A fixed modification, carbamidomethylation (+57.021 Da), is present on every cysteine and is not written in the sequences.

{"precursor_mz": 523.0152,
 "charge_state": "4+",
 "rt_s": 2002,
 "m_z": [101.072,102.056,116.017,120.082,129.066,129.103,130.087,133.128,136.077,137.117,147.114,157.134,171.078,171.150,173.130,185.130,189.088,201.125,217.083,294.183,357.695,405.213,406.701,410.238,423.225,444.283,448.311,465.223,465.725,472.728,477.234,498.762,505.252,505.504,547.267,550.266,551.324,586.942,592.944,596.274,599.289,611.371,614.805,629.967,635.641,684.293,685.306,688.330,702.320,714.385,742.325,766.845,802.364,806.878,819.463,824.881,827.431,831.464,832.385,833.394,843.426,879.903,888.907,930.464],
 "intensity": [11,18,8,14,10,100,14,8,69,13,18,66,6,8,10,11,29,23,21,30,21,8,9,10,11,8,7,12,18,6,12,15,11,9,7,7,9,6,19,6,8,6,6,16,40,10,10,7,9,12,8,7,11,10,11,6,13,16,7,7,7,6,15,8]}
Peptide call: ALKEGREPDYSEYKEFK - firm
Mods: none
Chemical formula: C94H141N23O31
Calculated monoisotopic mass: 2088.0164 Da
Explained intensity: 65%
Protein: SURP and G-patch domain-containing protein 1 (SUGP1, Q8IWZ8)
Protein positions: 543-559
Measured neutral mass: 2088.032 Da
Order taken from the database: E4-D9
Peak identities: 129.103 y1-H2O, 136.077 imm. Y, 157.134 a2, 635.641 y15³⁺, 294.183 y2, 189.088 internal-SE-CO, 217.083 internal-SE, 357.695 y5²⁺, 592.944 y14³⁺, 102.056 imm. E, 147.114 y1, 888.907 y14²⁺, 498.762 b9²⁺, 120.082 imm. F, 130.087 y1-NH3, 714.385 y5, 185.130 b2, 505.252 y16⁴⁺, 423.225 y3, 551.324 y4, 505.504 y16⁴⁺ isotope, 930.464 y7, 599.289 b15³⁺, 405.213 y3-H2O, 843.426 y6, 547.267 y8²⁺, 688.330 b12²⁺, 879.903 y14-H2O²⁺, 596.274 y9-NH3²⁺, 614.805 b11-H2O²⁺

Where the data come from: The biological source of the sample is Homo sapiens. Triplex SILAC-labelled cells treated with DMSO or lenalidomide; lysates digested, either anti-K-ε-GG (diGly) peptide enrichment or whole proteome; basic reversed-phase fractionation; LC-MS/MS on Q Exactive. Experimental condition: extract: whole proteome; method: triplex SILAC (light/medium/heavy), basic reversed-phase fractionation, Q Exactive; silac mix: light DMSO, medium lenalidomide 1 uM, heavy lenalidomide 10 uM; fraction: 15. For digestion, trypsin was used. Fragmentation: HCD.